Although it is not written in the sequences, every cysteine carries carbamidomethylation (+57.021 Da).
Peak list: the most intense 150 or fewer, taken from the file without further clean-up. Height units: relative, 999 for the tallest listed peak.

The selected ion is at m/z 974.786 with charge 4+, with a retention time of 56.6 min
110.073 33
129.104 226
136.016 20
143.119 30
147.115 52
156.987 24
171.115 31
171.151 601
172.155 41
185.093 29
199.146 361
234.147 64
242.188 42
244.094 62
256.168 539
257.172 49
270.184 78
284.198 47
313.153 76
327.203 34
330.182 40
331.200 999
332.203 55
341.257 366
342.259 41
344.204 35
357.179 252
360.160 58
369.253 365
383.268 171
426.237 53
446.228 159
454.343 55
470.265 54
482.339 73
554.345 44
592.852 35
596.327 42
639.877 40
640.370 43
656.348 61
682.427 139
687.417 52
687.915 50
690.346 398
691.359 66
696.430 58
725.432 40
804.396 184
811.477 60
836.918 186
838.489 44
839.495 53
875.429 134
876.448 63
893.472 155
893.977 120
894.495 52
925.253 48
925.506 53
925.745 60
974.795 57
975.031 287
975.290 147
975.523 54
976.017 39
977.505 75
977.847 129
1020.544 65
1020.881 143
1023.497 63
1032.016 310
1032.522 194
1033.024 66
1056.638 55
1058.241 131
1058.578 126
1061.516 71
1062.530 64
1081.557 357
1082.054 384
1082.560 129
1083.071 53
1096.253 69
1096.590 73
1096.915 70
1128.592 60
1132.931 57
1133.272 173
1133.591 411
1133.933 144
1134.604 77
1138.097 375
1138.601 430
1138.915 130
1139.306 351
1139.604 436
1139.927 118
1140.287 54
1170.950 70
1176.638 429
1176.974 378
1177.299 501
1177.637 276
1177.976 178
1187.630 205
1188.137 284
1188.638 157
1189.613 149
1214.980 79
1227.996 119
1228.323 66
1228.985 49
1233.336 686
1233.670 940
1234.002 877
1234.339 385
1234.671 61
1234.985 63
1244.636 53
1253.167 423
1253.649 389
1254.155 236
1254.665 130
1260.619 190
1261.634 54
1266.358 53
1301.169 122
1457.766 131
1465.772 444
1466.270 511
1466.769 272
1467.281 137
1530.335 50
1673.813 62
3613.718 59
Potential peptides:
#1 VVGLIQDLKPNTIMVLVNYIHFKAQWANPFDPSK: 99%
PTMs: none | Theoretical neutral mass: 3895.0859 Da | Measured neutral mass: 3895.115 Da
Ions assigned:
110.073: imm(H)
129.104: y1-H2O
143.119: int. GL-CO
147.115: y1
171.115: int. GL
171.151: a2
172.155: a2 13C
185.093: int. PS
199.146: b2
234.147: y2
242.188: int. LK
244.094: int. QD
256.168: b3
257.172: b3 13C
270.184: int. VGL
284.198: int. GLI
313.153: int. PNT
327.203: int. LVN
331.200: y3
332.203: y3 13C
341.257: a4
342.259: a4 13C
344.204: int. IMV
357.179: int. IQD
360.160: int. PFD
369.253: b4
383.268: int. VGLI
426.237: int. PNTI
446.228: y4
454.343: a5
470.265: int. LIQD
482.339: b5
639.877: b12 2+
656.348: int. PNTIMV
687.417: b13-H2O 2+
687.915: b13-H2O 2+ 13C
690.346: y6
696.430: b13 2+
725.432: b7
804.396: y7
811.477: b15 2+
836.918: y14 2+
875.429: y8
893.472: y15 2+
893.977: y15 2+ 13C
925.253: y32 4+
925.506: y32 4+ 13C
977.505: y25 3+
977.847: y25 3+ 13C
1023.497: y17-NH3 2+
1032.016: y17 2+
1032.522: y17 2+ 13C
1033.024: y17 2+ 13C2
1061.516: y9
1081.557: y18 2+
1082.054: y18 2+ 13C
1082.560: y18 2+ 13C2
1083.071: y18 2+ 13C3
1096.253: y28 3+
1096.590: y28 3+ 13C
1096.915: y28 3+ 13C2
1138.097: y19 2+
1138.601: y19 2+ 13C
1176.638: y30 3+
1176.974: y30 3+ 13C
1177.299: y30 3+ 13C2
1177.637: y30 3+ 13C3
1187.630: y20 2+
1188.137: y20 2+ 13C
1188.638: y20 2+ 13C2
1233.336: y32 3+
1233.670: y32 3+ 13C
1234.002: y32 3+ 13C2
1234.339: y32 3+ 13C3
1244.636: y21-NH3 2+
1253.167: y21 2+
1260.619: y11
1266.358: y33 3+
1301.169: y22-NH3 2+
1465.772: y25 2+
1466.270: y25 2+ 13C
1466.769: y25 2+ 13C2
1467.281: y25 2+ 13C3

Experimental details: Species sampled: Homo sapiens. Peptides were generated by digestion with trypsin. Fragmentation: HCD.